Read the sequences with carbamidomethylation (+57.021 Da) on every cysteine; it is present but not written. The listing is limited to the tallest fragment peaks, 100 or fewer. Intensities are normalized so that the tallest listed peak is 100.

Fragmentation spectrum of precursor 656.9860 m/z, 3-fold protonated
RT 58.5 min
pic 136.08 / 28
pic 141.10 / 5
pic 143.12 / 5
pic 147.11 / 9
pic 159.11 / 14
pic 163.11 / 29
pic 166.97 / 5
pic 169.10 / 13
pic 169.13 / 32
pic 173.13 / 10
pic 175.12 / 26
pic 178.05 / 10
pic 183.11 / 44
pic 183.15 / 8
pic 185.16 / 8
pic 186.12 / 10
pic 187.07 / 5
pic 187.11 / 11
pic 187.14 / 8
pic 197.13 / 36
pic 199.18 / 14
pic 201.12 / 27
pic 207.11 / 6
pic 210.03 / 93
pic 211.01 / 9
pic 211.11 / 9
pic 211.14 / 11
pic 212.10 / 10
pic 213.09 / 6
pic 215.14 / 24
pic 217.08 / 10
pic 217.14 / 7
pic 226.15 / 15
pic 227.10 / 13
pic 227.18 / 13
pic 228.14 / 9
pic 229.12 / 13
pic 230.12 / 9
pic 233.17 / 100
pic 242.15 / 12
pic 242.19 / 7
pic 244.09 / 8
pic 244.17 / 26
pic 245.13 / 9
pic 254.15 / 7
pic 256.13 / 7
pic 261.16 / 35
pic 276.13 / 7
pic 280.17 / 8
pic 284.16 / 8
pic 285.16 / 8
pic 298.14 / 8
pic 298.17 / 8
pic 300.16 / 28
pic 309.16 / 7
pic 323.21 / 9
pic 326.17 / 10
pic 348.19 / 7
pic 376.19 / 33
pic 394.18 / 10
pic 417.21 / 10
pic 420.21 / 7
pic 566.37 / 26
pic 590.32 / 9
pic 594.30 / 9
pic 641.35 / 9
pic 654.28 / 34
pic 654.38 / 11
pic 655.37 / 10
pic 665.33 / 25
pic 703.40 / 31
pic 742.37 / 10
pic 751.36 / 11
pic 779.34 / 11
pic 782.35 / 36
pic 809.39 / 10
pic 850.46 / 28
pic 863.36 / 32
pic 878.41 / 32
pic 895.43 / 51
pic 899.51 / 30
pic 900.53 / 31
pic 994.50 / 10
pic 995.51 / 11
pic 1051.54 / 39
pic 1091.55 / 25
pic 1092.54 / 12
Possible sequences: {"YGDQFPAVPVLQYDNSR": "99%"}
Modified residues: none; Theoretical neutral mass: 1967.9377 Da; Mass error: -0.8 ppm; Cleavages seen: 8 of 16; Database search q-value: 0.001; Observed mass: 1967.936 Da
Peak assignments:
* 175.12 = y1
* 376.19 = y3
* 654.28 = y5
* 782.35 = y6
* 895.43 = y7
* 994.50 = y8
* 1091.55 = y9
* 779.34 = b7
* 878.41 = b8
* 245.13 = y2-17
* 136.08 = immonium Y
* 995.51 = y8 13C

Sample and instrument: The protein sample was treated with trypsin for digestion. MS2 spectra: HCD, acquired on Q Exactive HF.